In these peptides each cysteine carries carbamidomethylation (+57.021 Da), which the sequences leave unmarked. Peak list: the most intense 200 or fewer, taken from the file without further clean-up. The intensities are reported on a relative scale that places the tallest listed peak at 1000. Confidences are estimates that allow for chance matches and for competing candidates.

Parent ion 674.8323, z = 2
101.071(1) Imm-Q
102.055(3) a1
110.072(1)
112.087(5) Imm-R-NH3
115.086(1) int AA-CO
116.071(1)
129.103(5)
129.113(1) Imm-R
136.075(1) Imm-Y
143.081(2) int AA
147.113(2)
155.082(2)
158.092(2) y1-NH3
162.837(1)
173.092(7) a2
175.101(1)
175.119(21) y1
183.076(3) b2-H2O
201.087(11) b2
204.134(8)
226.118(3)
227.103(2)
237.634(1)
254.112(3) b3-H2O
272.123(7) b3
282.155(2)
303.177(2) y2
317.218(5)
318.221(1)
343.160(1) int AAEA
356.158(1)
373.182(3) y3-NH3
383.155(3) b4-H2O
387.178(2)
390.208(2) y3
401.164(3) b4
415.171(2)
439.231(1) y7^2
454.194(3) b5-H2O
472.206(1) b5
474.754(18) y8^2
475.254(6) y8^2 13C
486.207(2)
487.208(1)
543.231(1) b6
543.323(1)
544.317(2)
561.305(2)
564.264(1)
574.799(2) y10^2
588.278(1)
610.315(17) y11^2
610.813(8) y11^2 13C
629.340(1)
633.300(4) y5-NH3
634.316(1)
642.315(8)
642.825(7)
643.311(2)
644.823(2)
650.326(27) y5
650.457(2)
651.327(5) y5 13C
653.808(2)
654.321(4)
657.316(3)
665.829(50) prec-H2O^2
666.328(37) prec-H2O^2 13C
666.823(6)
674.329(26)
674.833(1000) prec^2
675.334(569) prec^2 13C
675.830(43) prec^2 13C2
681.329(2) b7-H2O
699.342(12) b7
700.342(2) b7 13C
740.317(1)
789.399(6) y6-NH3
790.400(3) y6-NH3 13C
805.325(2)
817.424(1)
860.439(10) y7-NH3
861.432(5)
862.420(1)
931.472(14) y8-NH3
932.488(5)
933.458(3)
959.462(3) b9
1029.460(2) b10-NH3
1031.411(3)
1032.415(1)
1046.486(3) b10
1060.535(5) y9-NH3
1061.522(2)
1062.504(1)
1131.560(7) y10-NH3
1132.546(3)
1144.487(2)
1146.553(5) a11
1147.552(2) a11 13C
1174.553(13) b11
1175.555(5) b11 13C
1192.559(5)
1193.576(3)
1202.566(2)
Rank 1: EAAEAARPYSQR - 0.99
Formula: C56H89N19O20
Mass error: -2.3 ppm
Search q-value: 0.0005

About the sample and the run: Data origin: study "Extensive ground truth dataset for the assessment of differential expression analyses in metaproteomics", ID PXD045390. Proteolytic enzyme: trypsin. Data were collected with HCD fragmentation on Orbitrap Exploris 480.